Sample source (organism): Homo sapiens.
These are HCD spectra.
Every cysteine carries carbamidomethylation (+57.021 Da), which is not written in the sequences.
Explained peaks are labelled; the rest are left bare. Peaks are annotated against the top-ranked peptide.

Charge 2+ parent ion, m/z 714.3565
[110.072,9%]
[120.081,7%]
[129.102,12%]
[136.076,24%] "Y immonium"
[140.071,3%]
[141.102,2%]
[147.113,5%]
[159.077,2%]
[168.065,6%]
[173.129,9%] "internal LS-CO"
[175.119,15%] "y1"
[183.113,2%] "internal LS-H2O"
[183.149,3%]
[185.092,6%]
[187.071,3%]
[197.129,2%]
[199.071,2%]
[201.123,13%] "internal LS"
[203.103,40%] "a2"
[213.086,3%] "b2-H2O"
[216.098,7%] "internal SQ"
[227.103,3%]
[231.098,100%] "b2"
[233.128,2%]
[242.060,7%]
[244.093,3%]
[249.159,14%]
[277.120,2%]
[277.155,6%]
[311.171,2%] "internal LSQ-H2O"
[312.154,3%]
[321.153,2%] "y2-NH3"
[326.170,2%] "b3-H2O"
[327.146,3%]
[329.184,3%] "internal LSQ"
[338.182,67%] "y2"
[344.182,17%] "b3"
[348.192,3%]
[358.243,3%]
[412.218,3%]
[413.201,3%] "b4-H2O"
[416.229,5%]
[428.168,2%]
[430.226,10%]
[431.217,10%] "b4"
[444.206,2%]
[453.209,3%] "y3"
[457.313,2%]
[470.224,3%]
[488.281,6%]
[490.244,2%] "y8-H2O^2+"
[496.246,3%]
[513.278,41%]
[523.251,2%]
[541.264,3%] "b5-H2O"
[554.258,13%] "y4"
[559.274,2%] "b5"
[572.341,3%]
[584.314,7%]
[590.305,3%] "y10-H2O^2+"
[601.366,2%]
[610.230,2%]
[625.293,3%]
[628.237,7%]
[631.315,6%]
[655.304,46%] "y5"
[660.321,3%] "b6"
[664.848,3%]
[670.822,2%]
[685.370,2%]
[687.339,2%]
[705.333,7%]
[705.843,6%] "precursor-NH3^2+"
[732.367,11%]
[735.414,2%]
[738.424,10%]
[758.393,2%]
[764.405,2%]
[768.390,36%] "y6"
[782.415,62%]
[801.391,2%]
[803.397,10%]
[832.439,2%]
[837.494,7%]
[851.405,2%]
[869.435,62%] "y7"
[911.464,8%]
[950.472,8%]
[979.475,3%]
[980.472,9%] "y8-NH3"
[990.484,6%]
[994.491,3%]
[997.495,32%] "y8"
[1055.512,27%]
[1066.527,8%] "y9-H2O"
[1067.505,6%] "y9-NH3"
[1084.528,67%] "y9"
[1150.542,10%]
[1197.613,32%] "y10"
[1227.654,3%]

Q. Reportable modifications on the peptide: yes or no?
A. The answer is no.

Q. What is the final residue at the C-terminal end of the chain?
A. R = arginine.

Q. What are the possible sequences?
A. TELSQTLTTDYR (near certain)

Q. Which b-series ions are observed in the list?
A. b2, b3, b4, b5 and b6.

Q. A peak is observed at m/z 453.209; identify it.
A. For m/z 453.209, the assignment is y3: the last 3 residues (DYR), charge 1+.